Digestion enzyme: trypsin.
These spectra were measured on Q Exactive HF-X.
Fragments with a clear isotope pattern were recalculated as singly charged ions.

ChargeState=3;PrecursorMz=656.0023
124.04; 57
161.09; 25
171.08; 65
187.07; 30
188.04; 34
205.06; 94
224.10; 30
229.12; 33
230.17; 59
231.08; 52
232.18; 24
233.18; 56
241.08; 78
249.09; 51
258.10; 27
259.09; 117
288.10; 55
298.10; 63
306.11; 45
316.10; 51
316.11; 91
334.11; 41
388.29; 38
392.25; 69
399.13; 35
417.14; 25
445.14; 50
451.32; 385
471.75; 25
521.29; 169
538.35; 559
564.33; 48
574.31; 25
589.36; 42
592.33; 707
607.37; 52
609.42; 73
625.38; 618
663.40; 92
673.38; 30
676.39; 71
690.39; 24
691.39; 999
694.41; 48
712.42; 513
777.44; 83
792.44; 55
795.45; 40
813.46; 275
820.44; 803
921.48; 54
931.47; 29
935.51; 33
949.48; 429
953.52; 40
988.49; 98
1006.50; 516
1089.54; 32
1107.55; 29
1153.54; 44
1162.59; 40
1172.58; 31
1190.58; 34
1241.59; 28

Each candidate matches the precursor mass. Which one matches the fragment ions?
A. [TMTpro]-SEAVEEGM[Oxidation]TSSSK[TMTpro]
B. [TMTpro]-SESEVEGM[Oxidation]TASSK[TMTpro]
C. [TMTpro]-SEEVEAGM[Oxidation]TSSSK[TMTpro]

A
Matched b and y ions: 13 for A, 5 for B and 10 for C.

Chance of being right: 0.99
Identified fragments: internal EG at 187.07; internal GM[Oxidation] at 205.06; internal VE at 229.12; internal M[Oxidation]T-H2O at 231.08; internal EE-H2O at 241.08; internal M[Oxidation]T at 249.09; internal EE at 259.09; internal GM[Oxidation]T-H2O at 288.10; internal EEG-H2O at 298.10; internal GM[Oxidation]T at 306.11; internal EGM[Oxidation]-H2O at 316.10; internal EEG at 316.11; internal EGM[Oxidation] at 334.11; b1 at 392.25; y1 at 451.32; y6-H2O 2+ at 471.75; b2 at 521.29; y2 at 538.35; a3 at 564.33; b3-H2O at 574.31; b3 at 592.33; y3-H2O at 607.37; y3 at 625.38; a4 at 663.40; b4-H2O at 673.38; b4 at 691.39; y4-H2O at 694.41; y4 at 712.42; a5 at 792.44; y5-H2O at 795.45; y5 at 813.46; b5 at 820.44; a6 at 921.48; b6-H2O at 931.47; b6 at 949.48; y7-CH4SO at 953.52; b7-H2O at 988.49; b7 at 1006.50; b8-CH4SO at 1089.54; b8 at 1153.54; b9-CH4SO at 1190.58